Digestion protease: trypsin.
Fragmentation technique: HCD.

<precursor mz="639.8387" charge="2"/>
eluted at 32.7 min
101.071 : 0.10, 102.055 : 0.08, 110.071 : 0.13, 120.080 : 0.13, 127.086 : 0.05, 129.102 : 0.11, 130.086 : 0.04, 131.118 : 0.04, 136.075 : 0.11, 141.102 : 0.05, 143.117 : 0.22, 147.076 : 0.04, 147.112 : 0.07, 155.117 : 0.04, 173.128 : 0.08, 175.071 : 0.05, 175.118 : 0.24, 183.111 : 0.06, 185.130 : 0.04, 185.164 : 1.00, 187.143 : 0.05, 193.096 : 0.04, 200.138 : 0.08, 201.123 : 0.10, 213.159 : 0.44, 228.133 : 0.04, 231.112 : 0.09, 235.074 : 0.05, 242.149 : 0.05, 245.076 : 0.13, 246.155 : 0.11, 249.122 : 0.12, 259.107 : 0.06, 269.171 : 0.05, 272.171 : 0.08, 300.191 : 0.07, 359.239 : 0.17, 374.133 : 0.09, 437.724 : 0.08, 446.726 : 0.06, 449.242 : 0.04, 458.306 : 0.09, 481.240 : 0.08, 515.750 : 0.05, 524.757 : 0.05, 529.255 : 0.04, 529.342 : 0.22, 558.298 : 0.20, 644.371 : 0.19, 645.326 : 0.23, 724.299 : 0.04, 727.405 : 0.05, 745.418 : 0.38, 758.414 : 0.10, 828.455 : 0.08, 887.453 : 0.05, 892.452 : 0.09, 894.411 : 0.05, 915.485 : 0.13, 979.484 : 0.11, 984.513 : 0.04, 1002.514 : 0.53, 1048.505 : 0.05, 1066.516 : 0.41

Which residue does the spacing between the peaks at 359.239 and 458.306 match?
The observed gap, 99.067, agrees with the residue mass of valine (V), 99.068.

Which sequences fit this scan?
VLSSM(+15.99)TDAVLAR
Probability correct: 99%
Alternatives: nothing close

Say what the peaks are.
185.164 [a2]; 1002.514 [y10-64]; 213.159 [b2]; 1066.516 [y10]; 745.418 [y7]; 175.118 [y1]; 529.342 [y5]; 644.371 [y6]; 359.239 [y3]; 915.485 [y9-64]; 246.155 [y2]; 979.484 [y9]; 201.123 [int(LS)]; 892.452 [y8]; 458.306 [y4]; 481.240 [y9-18^2]; 437.724 [y8-18^2]; 828.455 [y8-64]; 173.128 [int(LS-28)]; 300.191 [b3]; 183.111 [int(LS-18)]; 446.726 [y8^2]; 235.074 [int(SM(+15.99))]; 524.757 [y10-18^2]; 1048.505 [y10-18]; 175.071 [int(SS)]; 727.405 [y7-18]; 185.130 [int(LA)]; 147.076 [int(SS-28)]